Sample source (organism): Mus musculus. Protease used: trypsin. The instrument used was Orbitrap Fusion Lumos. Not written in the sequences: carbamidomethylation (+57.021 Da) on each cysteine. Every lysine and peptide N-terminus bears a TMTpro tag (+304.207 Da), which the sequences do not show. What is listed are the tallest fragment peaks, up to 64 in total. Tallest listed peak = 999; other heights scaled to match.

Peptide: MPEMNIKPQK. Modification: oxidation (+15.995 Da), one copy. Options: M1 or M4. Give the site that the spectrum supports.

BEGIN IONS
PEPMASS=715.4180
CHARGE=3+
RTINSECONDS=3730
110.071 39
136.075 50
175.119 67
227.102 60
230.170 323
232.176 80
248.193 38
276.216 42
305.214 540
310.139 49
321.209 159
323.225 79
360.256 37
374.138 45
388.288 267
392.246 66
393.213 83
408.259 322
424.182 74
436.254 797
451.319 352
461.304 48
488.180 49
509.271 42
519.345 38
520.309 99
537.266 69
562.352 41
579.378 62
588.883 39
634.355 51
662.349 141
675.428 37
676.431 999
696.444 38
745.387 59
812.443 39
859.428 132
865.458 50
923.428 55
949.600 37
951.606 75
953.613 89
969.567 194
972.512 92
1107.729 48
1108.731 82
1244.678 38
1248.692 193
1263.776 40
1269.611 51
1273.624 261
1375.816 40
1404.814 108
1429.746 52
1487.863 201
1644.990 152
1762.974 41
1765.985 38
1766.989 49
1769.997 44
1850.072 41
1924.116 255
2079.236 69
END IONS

Judged by b1 at 436.254 and b3 at 662.349, the fit is to M4 and not to M1. The modified site is M4, giving MPEM[+15.9949]NIKPQK.

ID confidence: 99%
Ions assigned: 305.214: cleaved tag; 374.138: internal PEM[+15.9949]; 408.259: a1; 436.254: b1; 451.319: y1; 488.180: internal PEM[+15.9949]N; 562.352: y2-NH3; 579.378: y2; 634.355: a3; 662.349: b3; 676.431: y3; 745.387: b4-CH4SO; 859.428: b5-CH4SO; 923.428: b5; 972.512: b6-CH4SO; 1108.731: y4; 1404.814: b7-CH4SO; 1644.990: y9-CH4SO